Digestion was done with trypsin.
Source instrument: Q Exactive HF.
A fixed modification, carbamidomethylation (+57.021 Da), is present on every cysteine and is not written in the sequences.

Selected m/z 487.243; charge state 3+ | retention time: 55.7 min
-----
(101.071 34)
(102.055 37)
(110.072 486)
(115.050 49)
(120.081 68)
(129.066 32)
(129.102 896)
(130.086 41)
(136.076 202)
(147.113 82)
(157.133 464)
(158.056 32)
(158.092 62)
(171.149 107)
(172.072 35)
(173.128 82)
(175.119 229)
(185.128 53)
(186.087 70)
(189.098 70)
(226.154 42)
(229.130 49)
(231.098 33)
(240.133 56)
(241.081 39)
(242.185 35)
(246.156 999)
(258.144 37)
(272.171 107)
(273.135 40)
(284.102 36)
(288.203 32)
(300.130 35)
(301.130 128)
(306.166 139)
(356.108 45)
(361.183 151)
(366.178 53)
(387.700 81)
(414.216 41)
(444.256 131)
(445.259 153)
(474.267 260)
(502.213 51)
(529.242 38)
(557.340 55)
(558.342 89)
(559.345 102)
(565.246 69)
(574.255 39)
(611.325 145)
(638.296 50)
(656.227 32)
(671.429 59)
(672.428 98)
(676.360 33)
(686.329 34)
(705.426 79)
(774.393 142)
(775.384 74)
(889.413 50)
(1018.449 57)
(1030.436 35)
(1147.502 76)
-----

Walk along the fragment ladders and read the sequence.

The uncharged mass of the precursor at m/z 487.243 (3+) is 1458.707 Da.

y series, read from the C-terminus, starting from water plus a proton (19.018):
y1 175.119: +156.101 = R
y2 246.156: +71.037 = A
y3 361.183: +115.027 = D
y4 474.267: +113.084 = L/I
y5 611.325: +137.058 = H
y6 774.393: +163.068 = Y
y7 889.413: +115.020 = D
y8 1018.449: +129.036 = E
y9 1147.502: +129.053 = E
Interval from the last y ion to the full peptide (MH+): 312.21 = maybe R + R

b ions: N-terminus first, starting mass one proton (1.007):
b2 185.128: +184.121 = maybe A + L/I; order not shown
b? 686.329: +501.201 = residues not identified by this step

The complement of y 1147.502 lies 128.09 from b 185.128: K

That gives [gap 184.121]KEEDYHLDAR; these steps do not settle the rest. L = Leu or Ile.

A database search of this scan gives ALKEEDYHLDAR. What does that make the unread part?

- AL: calculated 184.121, observed 184.121
Calculated mass 1458.710 Da; observed 1458.707 Da.

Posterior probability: 99%
Matched peaks: y2 (246.156); Imm-H (110.072); a2 (157.133); y4 (474.267); y1 (175.119); Imm-Y (136.076); y3 (361.183); y5 (611.325); y6 (774.393); y5 2+ (306.166); internal YH (301.130); y6 2+ (387.700); y9 (1147.502); y9-H2O 2+ (565.246); y1-NH3 (158.092); y8 (1018.449); internal KE-H2O (240.133); internal HLD (366.178); b2 (185.128); internal KEED (502.213); y10 2+ (638.296); y7 (889.413); y2-NH3 (229.130); internal YHL (414.216); internal YH-CO (273.135); y9 2+ (574.255); internal DYHL (529.242); Imm-E (102.055); internal KE (258.144); internal LK (242.185); b6 (686.329)